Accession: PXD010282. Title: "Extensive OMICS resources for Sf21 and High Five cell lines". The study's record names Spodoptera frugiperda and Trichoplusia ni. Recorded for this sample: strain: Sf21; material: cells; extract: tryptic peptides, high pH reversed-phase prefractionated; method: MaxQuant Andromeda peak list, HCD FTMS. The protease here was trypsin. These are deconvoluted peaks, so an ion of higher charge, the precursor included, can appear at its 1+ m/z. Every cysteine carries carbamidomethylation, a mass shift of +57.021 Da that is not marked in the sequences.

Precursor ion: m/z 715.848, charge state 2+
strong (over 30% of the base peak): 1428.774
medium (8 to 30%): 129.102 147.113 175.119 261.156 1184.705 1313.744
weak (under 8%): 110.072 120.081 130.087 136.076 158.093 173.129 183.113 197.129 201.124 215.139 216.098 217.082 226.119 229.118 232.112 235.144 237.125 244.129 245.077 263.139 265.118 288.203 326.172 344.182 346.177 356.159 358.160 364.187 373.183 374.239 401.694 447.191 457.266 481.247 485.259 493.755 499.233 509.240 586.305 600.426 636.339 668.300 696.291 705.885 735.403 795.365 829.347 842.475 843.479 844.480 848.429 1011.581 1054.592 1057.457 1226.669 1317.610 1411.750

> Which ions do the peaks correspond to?
147.113 = y1, 261.156 = y2, 374.239 = y3, 636.339 = y5, 735.403 = y6, 1317.610 = y11, 229.118 = b2, 696.291 = b6, 795.365 = b7, 1057.457 = b9, 129.102 = y1-H2O, 130.087 = y1-NH3, 244.129 = y2-NH3, 201.124 = a2, 668.300 = a6, 110.072 = imm. H, 120.081 = imm. F

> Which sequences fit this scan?
IDNTDHVFDLNK 99%

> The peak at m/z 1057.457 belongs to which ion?
Assignment for m/z 1057.457: b9, i.e. the first 9 residues (IDNTDHVFD), charge 1+.